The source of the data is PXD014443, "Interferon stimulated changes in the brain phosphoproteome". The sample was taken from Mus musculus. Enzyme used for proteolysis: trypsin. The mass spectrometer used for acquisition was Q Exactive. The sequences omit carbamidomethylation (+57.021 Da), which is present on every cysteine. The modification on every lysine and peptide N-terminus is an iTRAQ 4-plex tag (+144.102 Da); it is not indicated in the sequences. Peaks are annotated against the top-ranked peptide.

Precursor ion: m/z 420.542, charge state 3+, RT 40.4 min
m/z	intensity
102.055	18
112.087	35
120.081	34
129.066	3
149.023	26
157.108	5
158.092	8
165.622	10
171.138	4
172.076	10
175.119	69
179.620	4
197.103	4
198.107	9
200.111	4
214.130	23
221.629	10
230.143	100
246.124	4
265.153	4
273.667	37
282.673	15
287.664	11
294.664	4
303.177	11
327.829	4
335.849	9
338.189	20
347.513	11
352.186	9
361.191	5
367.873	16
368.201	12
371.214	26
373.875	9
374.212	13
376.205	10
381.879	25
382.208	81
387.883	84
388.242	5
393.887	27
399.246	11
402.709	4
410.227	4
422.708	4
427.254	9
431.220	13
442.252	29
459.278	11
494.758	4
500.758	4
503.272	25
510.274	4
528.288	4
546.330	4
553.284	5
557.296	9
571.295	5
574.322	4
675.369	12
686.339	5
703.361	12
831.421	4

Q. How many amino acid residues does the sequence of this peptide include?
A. Residue count: 9.

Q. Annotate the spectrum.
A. y1 = 175.119; y3 = 388.242; y4 = 459.278; y4++ = 230.143; y5++ = 294.664; y6++ = 368.201; b2++ = 179.620; y1-H2O = 157.108; y1-NH3 = 158.092; y3-NH3 = 371.214; y4-NH3 = 442.252; y4-NH3++ = 221.629; y5-NH3 = 571.295; y7-H3PO4++ = 402.709; y8-H3PO4++ = 431.220; b3-H3PO4 = 427.254; b3-H3PO4++ = 214.130; b4-H3PO4 = 574.322; b4-H3PO4++ = 287.664; b5-H3PO4 = 703.361; b5-H3PO4++ = 352.186; b7-H3PO4 = 831.421; parent-H3PO4+++ = 387.883; internal AG = 129.066; immonium E = 102.055; immonium R-NH3 = 112.087; immonium F = 120.081

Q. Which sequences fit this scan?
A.
1) RGS(+79.97)FEAGRR - secure

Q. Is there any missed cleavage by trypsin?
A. Number missed: 2, directly after R1 and R8.

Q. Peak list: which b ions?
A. b2.

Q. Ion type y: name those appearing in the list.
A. y1, y3, y4, y5 and y6.

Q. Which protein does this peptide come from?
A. Sarcoplasmic/endoplasmic reticulum calcium ATPase regulator ARLN (Arln, Q99M08), residues 17 to 25.